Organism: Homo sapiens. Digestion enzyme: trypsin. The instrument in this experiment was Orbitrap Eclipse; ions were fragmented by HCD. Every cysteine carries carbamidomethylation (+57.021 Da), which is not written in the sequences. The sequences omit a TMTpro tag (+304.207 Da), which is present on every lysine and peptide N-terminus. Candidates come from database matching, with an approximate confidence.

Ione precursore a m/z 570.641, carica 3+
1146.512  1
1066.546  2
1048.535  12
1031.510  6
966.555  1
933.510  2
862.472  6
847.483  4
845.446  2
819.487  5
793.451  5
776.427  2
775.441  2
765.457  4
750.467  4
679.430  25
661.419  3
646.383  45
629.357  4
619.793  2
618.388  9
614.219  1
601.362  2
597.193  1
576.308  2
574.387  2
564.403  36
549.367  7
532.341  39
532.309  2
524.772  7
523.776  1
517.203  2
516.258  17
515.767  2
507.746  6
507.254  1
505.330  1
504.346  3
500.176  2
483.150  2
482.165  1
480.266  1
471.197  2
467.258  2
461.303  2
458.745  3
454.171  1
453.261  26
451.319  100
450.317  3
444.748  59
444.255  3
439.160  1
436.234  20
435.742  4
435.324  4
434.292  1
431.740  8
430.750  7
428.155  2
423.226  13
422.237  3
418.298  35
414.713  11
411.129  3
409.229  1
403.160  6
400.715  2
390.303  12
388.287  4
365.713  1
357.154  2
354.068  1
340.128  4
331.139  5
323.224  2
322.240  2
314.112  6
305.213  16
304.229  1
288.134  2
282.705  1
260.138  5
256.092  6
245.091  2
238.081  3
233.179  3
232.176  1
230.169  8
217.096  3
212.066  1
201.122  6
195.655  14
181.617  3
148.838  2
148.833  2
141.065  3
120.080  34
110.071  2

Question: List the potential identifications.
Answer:
  INNFS[+79.9663]ADIK: 99%

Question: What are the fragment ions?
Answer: 120.080 imm. F, 282.705 y2++, 305.213 tag ion, 354.068 S[+79.9663]AD internal, 390.303 a1, 418.298 b1, 434.292 y1-NH3, 451.319 y1, 504.346 a2, 532.341 b2, 564.403 y2, 618.388 a3, 629.357 b3-NH3, 646.383 b3, 661.419 y3-H2O, 679.430 y3, 750.467 y4, 765.457 a4, 775.441 b4-H2O, 776.427 b4-NH3, 793.451 b4, 819.487 y5-H3PO4, 862.472 b5-H3PO4, 933.510 b6-H3PO4, 966.555 y6-H3PO4, 1048.535 b7-H3PO4, 1146.512 b7

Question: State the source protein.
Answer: Plastin-3 (PLS3, P13797), residues 289 to 297.

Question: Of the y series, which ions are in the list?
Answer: y1, y2, y3 and y4.